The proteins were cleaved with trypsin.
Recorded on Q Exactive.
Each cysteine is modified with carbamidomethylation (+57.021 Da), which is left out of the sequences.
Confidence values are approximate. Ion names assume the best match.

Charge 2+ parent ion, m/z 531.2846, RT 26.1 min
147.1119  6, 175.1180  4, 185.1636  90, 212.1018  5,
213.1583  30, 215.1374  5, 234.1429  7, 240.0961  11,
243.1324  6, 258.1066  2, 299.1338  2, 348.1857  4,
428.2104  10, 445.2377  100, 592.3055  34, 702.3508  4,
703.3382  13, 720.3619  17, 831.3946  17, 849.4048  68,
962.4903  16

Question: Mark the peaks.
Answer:
147.1119 y1 +K
234.1429 y2 +S
348.1857 y3 +N
445.2377 y4 +P
592.3055 y5 +F
720.3619 y6 +Q
849.4048 y7 +E
962.4903 y8 +L
213.1583 b2 +VL
428.2104 y4-NH3
702.3508 y6-H2O
703.3382 y6-NH3
831.3946 y7-H2O
185.1636 a2
212.1018 PN internal
215.1374 LE-CO internal
240.0961 EQ-H2O internal
243.1324 LE internal
258.1066 EQ internal
299.1338 PNS internal

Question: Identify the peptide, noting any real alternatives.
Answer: VLEQFPNSK (prob. 99%)

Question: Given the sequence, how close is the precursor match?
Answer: From the calculated m/z, 531.2849, an error of -0.6 ppm follows.

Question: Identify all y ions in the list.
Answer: y1, y2, y3, y4, y5, y6, y7 and y8.